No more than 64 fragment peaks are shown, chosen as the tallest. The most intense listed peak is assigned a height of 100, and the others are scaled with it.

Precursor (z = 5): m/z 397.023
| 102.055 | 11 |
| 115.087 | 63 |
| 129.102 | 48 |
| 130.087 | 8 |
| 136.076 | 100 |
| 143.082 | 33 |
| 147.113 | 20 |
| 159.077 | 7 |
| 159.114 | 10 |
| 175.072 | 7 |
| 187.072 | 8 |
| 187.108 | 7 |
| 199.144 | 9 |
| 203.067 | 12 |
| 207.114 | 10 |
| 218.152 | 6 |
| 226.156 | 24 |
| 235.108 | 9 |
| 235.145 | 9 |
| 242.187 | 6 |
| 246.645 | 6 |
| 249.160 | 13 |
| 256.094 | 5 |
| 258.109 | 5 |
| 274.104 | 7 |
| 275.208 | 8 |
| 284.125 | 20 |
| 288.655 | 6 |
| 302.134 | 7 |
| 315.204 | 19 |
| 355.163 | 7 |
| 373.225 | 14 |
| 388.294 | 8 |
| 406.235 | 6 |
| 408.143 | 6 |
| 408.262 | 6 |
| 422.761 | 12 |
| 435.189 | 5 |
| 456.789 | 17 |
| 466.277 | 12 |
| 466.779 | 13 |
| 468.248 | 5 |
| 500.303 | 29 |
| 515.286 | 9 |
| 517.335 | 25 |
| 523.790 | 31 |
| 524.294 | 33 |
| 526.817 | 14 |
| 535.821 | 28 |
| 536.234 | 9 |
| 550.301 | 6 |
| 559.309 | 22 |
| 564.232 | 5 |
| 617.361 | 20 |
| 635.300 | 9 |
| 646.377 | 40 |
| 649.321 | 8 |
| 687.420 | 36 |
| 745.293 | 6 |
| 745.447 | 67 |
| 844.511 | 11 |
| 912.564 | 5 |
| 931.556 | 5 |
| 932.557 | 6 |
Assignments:
147.11,y1 +K
218.15,y2 +A
315.20,y3 +P
687.42,y6 +PFK
408.26,y7++ +K
912.56,y8 +P
456.79,y8++
500.30,y9++ +S
535.82,y10++ +A
617.36,y11++ +Y
242.19,b2 +IK
649.32,b5 +DYE
129.10,y1-H2O
130.09,y1-NH3
526.82,y10-H2O++
373.23,int(KPF)
408.14,int(DYE)
536.23,int(KDYE)
102.06,E immonium
136.08,Y immonium
Candidates:
#1 IKDYEVYASPKPFKPAK: firm, 99%
PTMs: none | Chemical formula: C95H145N21O25 | Bonds covered: 11 of 16 | Taxon: Akkermansia muciniphila | Residues the ladder does not order: I1-K2, D3-E5, P12-K14
Probable second peptide in the scan: AADSVVEELKK (3+, m/z 396.89): b2 143.08, b3 258.11, y2 275.21, y3 388.29, y4 517.34, y5 646.38, y6 745.45, y7 844.51

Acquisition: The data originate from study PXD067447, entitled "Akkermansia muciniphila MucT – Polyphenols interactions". Organism: Akkermansia muciniphila ATCC BAA-835. Digestion of the proteins employed trypsin. Instrument = Orbitrap Exploris 480; fragmentation = HCD.